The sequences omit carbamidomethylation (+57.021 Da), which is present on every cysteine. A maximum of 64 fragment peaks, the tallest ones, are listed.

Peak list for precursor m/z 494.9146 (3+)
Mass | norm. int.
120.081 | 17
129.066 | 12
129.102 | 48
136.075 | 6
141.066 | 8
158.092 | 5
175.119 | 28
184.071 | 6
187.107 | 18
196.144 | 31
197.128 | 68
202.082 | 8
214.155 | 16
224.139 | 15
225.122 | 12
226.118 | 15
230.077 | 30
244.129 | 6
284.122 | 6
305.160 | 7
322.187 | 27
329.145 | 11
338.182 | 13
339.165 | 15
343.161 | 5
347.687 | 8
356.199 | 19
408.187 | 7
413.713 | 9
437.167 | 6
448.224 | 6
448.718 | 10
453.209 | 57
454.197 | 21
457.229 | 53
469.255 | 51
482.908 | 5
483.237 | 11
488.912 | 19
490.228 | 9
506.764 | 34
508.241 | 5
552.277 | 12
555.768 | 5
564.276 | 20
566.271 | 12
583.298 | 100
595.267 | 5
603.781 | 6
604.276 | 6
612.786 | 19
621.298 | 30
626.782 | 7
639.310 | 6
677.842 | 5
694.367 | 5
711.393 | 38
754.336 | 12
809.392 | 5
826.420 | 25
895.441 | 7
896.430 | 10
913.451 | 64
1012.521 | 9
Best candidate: QLNDVSDKNFFR, probability 99%
Modifications: none
Molecular formula: C65H99N19O21
Mass error: -2.9 ppm
Protein match: RagB/SusD domain protein (PBR_0102, D8E0Q2)
Residues: 390-401
Taxon: Segatella baroniae
Precursor neutral mass: 1481.722 Da
Order not shown by the fragments: none
Peak assignments:
120.081 → imm. F
158.092 → y(1)-NH3
175.119 → y(1)
187.107 → int VS
202.082 → int ND-CO
214.155 → a(2)
224.139 → b(2)-H2O
225.122 → b(2)-NH3
230.077 → int ND
244.129 → int DK
305.160 → y(2)-NH3
322.187 → y(2)
329.145 → int NDV
338.182 → b(3)-H2O
339.165 → b(3)-NH3
343.161 → int LND
347.687 → y(5)-NH3++
413.713 → y(6)++
448.224 → y(7)-H2O++
448.718 → y(7)-NH3++
453.209 → b(4)-H2O
454.197 → b(4)-NH3
457.229 → y(7)++
469.255 → y(3)
488.912 → prec-H2O+++
506.764 → y(8)++
552.277 → b(5)-H2O
555.768 → y(9)-NH3++
564.276 → y(9)++
566.271 → y(4)-NH3
583.298 → y(4)
612.786 → y(10)-NH3++
621.298 → y(10)++
639.310 → b(6)-H2O
677.842 → y(11)++
694.367 → y(5)-NH3
711.393 → y(5)
754.336 → b(7)-H2O
809.392 → y(6)-NH3
826.420 → y(6)
895.441 → y(7)-H2O
896.430 → y(7)-NH3
913.451 → y(7)
1012.521 → y(8)

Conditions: organism=Segatella baroniae B14. Experimental condition: strain: B14; material: cells; medium: M2-B. Digested with trypsin. Data were collected with HCD fragmentation on Q Exactive HF.